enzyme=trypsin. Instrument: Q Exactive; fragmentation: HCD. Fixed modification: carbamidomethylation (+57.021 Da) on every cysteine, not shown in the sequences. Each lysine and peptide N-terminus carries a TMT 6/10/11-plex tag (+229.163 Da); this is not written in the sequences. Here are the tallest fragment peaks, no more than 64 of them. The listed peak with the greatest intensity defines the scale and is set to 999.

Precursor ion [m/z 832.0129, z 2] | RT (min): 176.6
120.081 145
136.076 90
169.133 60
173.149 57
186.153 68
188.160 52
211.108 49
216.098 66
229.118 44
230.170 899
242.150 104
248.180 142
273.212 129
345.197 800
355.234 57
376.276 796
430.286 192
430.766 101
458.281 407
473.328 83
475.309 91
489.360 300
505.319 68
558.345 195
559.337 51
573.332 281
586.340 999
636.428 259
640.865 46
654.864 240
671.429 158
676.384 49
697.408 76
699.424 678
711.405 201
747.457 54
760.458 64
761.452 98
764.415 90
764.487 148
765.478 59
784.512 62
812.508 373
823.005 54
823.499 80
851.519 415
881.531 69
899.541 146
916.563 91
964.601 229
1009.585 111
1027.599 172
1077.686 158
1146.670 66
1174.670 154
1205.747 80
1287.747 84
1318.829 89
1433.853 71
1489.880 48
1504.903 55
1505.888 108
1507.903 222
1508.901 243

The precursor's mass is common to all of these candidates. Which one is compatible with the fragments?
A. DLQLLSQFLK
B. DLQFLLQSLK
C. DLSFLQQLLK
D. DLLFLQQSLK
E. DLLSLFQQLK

DLQLLSQFLK, option A. b and y ions matched to peaks: 18 for A, 10 for B, 8 for C, 8 for D and 8 for E.

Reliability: 0.99
Explained peaks:
ion	m/z
b3	586.34
intact tag	230.17
b1	345.20
y1	376.28
b4	699.42
y5	851.52
b2	458.28
b5	812.51
y2	489.36
y3	636.43
y6	964.60
a3	558.35
a2	430.29
b7	1027.60
y7	1077.69
a4	671.43
b8	1174.67
y4	764.49
b6	899.54
F immonium	120.08
b7-H2O	1009.59
int. LQ	242.15
y9	1318.83
b9	1287.75
y8	1205.75
precursor-NH3++	823.50
b6-H2O	881.53
int. SQ	216.10
a8	1146.67
a5	784.51
int. LQL	355.23
y4-NH3	747.46
precursor-H2O++	823.01